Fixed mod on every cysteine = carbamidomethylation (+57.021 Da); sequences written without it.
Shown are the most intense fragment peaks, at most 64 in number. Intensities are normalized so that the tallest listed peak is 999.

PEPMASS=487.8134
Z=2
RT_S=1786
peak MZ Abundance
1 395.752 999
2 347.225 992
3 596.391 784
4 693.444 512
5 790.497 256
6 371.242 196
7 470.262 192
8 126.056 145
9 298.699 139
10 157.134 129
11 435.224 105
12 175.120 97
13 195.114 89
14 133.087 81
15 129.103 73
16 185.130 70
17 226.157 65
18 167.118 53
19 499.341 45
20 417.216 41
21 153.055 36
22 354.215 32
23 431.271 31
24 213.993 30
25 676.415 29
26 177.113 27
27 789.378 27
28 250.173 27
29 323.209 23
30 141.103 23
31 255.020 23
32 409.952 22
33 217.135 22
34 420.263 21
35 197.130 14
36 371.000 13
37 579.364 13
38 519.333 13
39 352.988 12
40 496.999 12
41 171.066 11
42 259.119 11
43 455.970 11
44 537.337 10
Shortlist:
1) LAPPPKPVR, almost certain
Molecular formula: C46H79N13O10
Theoretical neutral mass: 973.6073 Da
Precursor mass error: +5.1 ppm
Intensity explained: 83%
Cleavages seen: 7 of 8
Protein's organism: Homo sapiens
Precursor neutral mass: 973.612 Da
Peak labels:
m/z 157.13: a2
m/z 167.12: b2-H2O
m/z 175.12: y1
m/z 185.13: b2
m/z 195.11: PP internal
m/z 197.13: PV internal
m/z 226.16: PK internal
m/z 250.17: y4²⁺
m/z 298.70: y5²⁺
m/z 323.21: PPK internal
m/z 347.23: y6²⁺
m/z 354.22: y3-NH3
m/z 371.24: y3
m/z 395.75: y7²⁺
m/z 420.26: PPPK internal
m/z 431.27: y8²⁺
m/z 499.34: y4
m/z 519.33: PPKPV internal
m/z 579.36: y5-NH3
m/z 596.39: y5
m/z 676.42: y6-NH3
m/z 693.44: y6
m/z 790.50: y7

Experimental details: Sampled organism(s): Homo sapiens. Ion dissociation was performed by HCD.